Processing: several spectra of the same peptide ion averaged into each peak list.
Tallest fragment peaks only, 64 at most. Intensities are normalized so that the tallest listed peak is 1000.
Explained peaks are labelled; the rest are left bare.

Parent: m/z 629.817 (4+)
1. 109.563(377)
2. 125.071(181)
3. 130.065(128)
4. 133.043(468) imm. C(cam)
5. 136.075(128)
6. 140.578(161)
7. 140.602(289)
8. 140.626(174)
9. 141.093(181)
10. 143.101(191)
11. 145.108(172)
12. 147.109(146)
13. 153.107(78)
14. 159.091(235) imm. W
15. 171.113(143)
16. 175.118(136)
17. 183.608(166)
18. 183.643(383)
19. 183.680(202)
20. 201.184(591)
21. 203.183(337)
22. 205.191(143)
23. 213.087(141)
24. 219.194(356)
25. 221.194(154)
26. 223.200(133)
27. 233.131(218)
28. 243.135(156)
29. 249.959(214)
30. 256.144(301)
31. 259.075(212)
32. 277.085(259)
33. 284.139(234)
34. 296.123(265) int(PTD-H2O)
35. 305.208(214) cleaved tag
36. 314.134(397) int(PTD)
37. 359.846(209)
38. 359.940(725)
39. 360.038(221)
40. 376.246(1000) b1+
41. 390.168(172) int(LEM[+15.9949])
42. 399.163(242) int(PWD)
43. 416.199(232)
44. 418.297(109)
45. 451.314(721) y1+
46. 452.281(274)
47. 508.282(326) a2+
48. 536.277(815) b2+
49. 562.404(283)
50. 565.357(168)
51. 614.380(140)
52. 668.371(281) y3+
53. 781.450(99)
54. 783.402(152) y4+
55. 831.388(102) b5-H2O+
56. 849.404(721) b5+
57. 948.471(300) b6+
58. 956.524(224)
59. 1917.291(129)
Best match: [+304.2054]-AC[+57.0215]PTDVLEM[+15.9949]IPWDGC[+57.0215]K[+304.2054] - toss-up / [+304.2054]-AC[+57.0215]PTDVLEMIPW[+15.9949]DGC[+57.0215]K[+304.2054] - long shot
These differ only in where the modification sits.
Protein match: Photosystem I iron-sulfur center (psaC, P62090)
Location: 20-35
Protein's organism: Arabidopsis thaliana

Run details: The sample originates from Arabidopsis thaliana. MS2 fragmentation method: HCD.